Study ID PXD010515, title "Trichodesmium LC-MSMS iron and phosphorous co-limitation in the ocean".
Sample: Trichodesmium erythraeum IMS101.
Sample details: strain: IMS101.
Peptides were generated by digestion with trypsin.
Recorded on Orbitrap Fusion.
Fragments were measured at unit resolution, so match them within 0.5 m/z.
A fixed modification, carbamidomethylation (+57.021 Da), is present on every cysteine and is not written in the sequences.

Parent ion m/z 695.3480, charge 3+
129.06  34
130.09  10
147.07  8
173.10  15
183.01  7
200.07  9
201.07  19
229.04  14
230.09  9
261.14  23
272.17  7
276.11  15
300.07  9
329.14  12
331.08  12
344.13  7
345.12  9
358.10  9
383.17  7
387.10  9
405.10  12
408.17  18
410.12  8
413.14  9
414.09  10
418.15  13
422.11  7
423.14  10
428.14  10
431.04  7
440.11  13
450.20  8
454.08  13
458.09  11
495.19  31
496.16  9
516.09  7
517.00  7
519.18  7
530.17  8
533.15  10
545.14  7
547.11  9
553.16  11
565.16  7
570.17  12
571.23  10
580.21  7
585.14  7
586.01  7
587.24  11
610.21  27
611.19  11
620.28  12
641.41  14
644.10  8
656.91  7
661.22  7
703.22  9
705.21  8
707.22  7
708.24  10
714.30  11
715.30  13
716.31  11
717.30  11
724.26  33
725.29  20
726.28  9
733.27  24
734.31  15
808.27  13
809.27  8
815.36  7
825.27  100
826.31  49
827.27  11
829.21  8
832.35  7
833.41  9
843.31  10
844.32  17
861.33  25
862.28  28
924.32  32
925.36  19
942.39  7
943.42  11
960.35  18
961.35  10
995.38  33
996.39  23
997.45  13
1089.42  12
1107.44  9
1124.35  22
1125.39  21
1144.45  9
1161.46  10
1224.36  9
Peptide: FKEQSLQVEAVTNDSFNK (99%)
Monoisotopic mass: 2083.0222 Da; Precursor mass error: -0.0 ppm; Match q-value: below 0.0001; Protein match: Aspartate-semialdehyde dehydrogenase (asd, Q118P3); Position in protein: 49-66; Measured neutral mass: 2083.022 Da; Order not fixed by the main ion series: F1-K2
Assignments: y1-H2O 129.06, y1 147.07, y2 261.14, b2 276.11, b3-H2O 387.10, b3 405.10, y3 408.17, y7++ 413.14, b7++ 431.04, y4 495.19, y4 13C 496.16, b4-NH3 516.09, b4 533.15, b9++ 545.14, y5 610.21, y5 13C 611.19, b5 620.28, y6-NH3 707.22, b6-H2O 715.30, y6 724.26, y6 13C 725.29, b6 733.27, b6 13C 734.31, y7-NH3 808.27, y7-NH3 13C 809.27, y7 825.27, y7 13C 826.31, a7 833.41, b7-H2O 843.31, b7-NH3 844.32, b7 861.33, y8 924.32, y8 13C 925.36, b8-H2O 942.39, b8-NH3 943.42, y9 995.38, y9 13C 996.39, b9 1089.42, y10-NH3 1107.44, y10 1124.35